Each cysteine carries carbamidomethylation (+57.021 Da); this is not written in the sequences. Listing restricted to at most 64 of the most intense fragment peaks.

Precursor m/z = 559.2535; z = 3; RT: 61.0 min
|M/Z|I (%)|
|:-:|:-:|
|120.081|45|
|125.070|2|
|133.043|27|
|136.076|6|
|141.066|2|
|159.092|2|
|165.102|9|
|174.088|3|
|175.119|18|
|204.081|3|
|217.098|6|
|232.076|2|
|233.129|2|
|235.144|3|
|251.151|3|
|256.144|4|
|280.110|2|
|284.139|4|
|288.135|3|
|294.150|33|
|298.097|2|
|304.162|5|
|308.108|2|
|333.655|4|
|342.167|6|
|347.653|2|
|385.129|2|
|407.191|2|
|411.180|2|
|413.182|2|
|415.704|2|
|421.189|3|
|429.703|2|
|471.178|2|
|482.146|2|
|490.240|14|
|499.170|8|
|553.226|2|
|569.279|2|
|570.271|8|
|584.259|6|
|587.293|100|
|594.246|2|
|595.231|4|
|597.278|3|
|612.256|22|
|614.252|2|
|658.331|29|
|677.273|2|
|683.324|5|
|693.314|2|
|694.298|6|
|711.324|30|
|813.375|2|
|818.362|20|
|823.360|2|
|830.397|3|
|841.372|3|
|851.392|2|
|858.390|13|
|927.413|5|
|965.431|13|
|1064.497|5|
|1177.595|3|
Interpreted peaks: 175.119 y1 +R; 304.162 y2 +E; 490.240 y3 +W; 587.293 y4 +P; 294.150 y4(2+); 658.331 y5 +A; 818.362 y6 +C; 965.431 y7 +F; 1064.497 y8 +V; 499.170 b4; 612.256 b5 +L; 711.324 b6 +V; 858.390 b7 +F; 429.703 b7(2+); 569.279 y4-H2O; 570.271 y4-NH3; 482.146 b4-NH3; 594.246 b5-H2O; 595.231 b5-NH3; 693.314 b6-H2O; 694.298 b6-NH3; 347.653 b6-NH3(2+); 841.372 b7-NH3; 421.189 b7-NH3(2+); 174.088 a2; 471.178 a4; 584.259 a5; 683.324 a6; 830.397 a7; 204.081 internal CA-CO; 232.076 internal CA; 251.151 internal HL; 256.144 internal PW-CO; 280.110 internal FC-CO; 284.139 internal PW; 298.097 internal CH; 308.108 internal FC; 385.129 internal SCH; 411.180 internal CHL; 413.182 internal PWE; 120.081 Imm-F; 133.043 Imm-C(cam); 159.092 Imm-W
Candidates, best first: {"NSCHLVFCAPWER": "99%"}
Modifications: only the fixed ones
Matched intensity: 87%
Cleavages seen: 9 of 12
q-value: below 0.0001
From protein: trypsin (cfi, A0A8C4H1E1)
Residues: 74-86
Protein's organism: Dicentrarchus labrax
Measured neutral mass: 1674.739 Da

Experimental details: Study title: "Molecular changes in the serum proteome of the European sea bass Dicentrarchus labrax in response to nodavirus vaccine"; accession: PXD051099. Material from Dicentrarchus labrax was analysed. Conditions of this sample: material: blood serum. enzyme=trypsin. Source instrument: Orbitrap Exploris 480.